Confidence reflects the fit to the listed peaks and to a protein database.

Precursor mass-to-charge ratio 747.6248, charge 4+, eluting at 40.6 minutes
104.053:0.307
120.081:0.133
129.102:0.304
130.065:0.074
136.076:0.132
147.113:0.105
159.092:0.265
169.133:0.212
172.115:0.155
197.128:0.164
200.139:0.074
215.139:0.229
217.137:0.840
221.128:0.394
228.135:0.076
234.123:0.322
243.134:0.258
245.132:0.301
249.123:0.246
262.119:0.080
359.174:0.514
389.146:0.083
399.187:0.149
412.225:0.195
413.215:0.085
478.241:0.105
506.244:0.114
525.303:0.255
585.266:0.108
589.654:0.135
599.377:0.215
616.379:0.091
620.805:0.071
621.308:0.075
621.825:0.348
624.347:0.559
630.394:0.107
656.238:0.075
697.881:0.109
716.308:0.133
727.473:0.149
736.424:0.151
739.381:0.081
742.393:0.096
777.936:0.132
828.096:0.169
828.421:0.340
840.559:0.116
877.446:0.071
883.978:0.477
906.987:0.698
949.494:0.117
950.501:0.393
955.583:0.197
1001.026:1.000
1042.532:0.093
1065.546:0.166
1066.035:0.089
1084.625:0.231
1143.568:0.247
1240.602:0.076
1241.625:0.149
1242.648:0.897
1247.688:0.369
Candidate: MINFPVSDWMPDAKIPSGPIQDKWSK (confidence 90%)
PTMs: none; Formula: C137H207N33O38S2; Monoisotopic mass: 2986.4721 Da; Intensity explained: 42%; Backbone bonds with an ion: 10 of 25; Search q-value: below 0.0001; Organism: Akkermansia muciniphila; Precursor neutral mass: 2986.470 Da; Stretches of unproven order: M1-I2, P5-V6, S7-D8, P11-D12, A13-I15, P16-S25
Fragment assignments: immonium M at 104.05, immonium F at 120.08, y1-18 at 129.10, y1 at 147.11, immonium W at 159.09, a2 at 217.14, b2 at 245.13, b3 at 359.17, internal SDW at 389.15, internal PVSD at 399.19, b4 at 506.24, internal PDAKI at 525.30, internal PVSDW at 585.27, y16(3+) at 589.65, y11(2+) at 621.83, internal PVSDWM at 716.31, y14(2+) at 777.94, y16(2+) at 883.98, y17(2+) at 949.49, y18(2+) at 1042.53, y20(2+) at 1143.57, y22(2+) at 1241.63, y11 at 1242.65

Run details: The sample is from Akkermansia muciniphila ATCC BAA-835. Sample conditions: strain: MucT (ATCC BAA-835); material: cells; medium: basal medium; treatment: vehicle control; time: 21 h. The protease here was trypsin. The instrument in this experiment was Orbitrap Exploris 480; ions were fragmented by HCD.